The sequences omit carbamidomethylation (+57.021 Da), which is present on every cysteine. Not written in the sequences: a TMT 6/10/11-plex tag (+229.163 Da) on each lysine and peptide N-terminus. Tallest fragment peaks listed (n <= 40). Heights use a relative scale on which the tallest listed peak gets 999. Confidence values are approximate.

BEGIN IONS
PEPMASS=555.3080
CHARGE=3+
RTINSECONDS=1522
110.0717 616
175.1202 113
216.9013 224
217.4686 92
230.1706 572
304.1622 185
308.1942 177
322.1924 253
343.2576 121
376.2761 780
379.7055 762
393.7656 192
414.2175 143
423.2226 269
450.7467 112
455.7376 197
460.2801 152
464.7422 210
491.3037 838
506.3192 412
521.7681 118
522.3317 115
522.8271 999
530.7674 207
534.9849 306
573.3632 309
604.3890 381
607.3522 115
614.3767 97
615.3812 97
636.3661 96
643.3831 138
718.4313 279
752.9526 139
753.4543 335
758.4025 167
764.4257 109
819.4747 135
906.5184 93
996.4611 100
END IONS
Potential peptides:
1. LYHDSTNIDK | almost certain, 99%
Molecular formula: C68[13C]8H120N16[15N]2O23
Error: +2.3 ppm
Bonds covered: 9 of 9
Taxon: Rattus norvegicus
Precursor neutral mass: 1662.902 Da
Labelled peaks: imm(H) 110.0717; intact tag 230.1706; b3 2+ 322.1924; b1 343.2576; y1 376.2761; b4 2+ 379.7055; b5-H2O 2+ 414.2175; b5 2+ 423.2226; b6-H2O 2+ 464.7422; y2 491.3037; b2 506.3192; b7-H2O 2+ 521.7681; b7 2+ 530.7674; y3 604.3890; a3 615.3812; b3 643.3831; y4 718.4313; b4 758.4025; y5 819.4747; y6 906.5184

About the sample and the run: The specimen is from Rattus norvegicus. The sample: material: adenohypophysis; multiplexed conditions: negative control and GnRH (gonadorelin) treated. The digest was prepared with trypsin. Instrument used: Q Exactive HF. Fragmentation used: HCD.